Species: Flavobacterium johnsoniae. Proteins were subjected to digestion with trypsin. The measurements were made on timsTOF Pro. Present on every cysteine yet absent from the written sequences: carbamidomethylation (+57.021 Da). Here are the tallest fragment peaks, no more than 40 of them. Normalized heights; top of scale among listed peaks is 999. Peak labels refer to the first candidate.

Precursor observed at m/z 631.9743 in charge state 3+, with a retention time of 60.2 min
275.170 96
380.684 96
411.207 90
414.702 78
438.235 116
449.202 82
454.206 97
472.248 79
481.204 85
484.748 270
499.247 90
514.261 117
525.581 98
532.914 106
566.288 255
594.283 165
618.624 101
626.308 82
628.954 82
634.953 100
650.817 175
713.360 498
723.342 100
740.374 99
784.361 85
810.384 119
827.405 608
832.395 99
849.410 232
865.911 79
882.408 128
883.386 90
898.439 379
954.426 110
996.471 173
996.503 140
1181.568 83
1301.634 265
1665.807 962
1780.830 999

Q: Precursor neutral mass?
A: 1892.901 Da, found by subtracting 1.00728 from the m/z and multiplying the difference by 3.

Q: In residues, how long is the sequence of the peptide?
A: Residues: 17.

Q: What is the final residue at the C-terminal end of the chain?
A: Lysine (K).

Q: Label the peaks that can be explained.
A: 275.17 is y(3) +GAK; 438.24 is y(4) +Y; 566.29 is y(5) +Q; 713.36 is y(6) +F; 827.41 is y(7) +N; 898.44 is y(8) +A; 650.82 is y(12) 2+; 1665.81 is y(15) +VEH; 1780.83 is y(16) +D; 594.28 is b(5); 849.41 is b(8) +PSA; 996.47 is b(9) +F; 1181.57 is b(11) +AN; 810.38 is b(14) 2+ +FQY; 882.41 is y(16)-NH3 2+; 380.68 is b(7)-H2O 2+; 626.31 is parent-NH3 3+; 481.20 is DVEH internal

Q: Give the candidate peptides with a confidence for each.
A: IDVEHPSAFANFQYGAK
Chance of being right: 99%